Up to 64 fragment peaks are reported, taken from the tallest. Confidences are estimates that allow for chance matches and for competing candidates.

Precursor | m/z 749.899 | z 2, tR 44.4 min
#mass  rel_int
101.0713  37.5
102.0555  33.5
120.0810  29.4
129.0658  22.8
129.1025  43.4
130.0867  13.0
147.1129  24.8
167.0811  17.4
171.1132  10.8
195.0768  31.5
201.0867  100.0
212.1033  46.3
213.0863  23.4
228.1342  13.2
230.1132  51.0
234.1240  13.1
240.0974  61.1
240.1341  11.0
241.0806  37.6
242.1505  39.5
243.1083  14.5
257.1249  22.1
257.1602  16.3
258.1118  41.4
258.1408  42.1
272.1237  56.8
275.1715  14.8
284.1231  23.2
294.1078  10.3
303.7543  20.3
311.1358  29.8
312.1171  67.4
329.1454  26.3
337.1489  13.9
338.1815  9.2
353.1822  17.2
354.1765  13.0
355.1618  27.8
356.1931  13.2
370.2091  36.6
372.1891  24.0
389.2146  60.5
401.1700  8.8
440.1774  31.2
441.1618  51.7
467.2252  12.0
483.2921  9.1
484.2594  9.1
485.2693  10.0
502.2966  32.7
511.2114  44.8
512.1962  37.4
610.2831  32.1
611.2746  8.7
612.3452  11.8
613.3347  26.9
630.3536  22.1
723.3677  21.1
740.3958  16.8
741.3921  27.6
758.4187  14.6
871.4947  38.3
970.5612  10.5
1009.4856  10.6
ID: QEAEAVLQQLNQK (0.99)
Intensity explained: 78%
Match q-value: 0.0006
Source protein: Elongation factor 1-gamma (eEF1gamma, Q9NJH0)
Measured neutral mass: 1497.783 Da
Assigned peaks: 101.0713 = a1; 102.0555 = E immonium; 129.1025 = y1-H2O; 130.0867 = y1-NH3; 147.1129 = y1; 171.1132 = internal AV; 201.0867 = internal EA; 228.1342 = internal LN; 230.1132 = a2; 240.0974 = b2-H2O; 241.0806 = b2-NH3; 242.1505 = internal LQ; 243.1083 = internal NQ; 257.1249 = internal QQ; 257.1602 = y2-H2O; 258.1118 = b2; 258.1408 = y2-NH3; 272.1237 = internal AEA; 275.1715 = y2; 311.1358 = b3-H2O; 312.1171 = b3-NH3; 329.1454 = b3; 356.1931 = internal QLN; 370.2091 = internal LQQ; 372.1891 = y3-NH3; 389.2146 = y3; 401.1700 = internal EAEA; 440.1774 = b4-H2O; 441.1618 = b4-NH3; 483.2921 = internal LQQL; 485.2693 = y4-NH3; 502.2966 = y4; 511.2114 = b5-H2O; 512.1962 = b5-NH3; 610.2831 = b6-H2O; 611.2746 = b6-NH3; 612.3452 = y11-H2O++; 613.3347 = y5-NH3; 630.3536 = y5; 723.3677 = b7-H2O; 741.3921 = b7; 758.4187 = y6; 871.4947 = y7; 970.5612 = y8

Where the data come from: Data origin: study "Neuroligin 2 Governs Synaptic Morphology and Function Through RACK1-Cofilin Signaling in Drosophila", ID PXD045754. Sample source (organism): Drosophila melanogaster. Sample details: extract: affinity pull-down. For digestion, trypsin was used. Data were collected with HCD fragmentation on Q Exactive.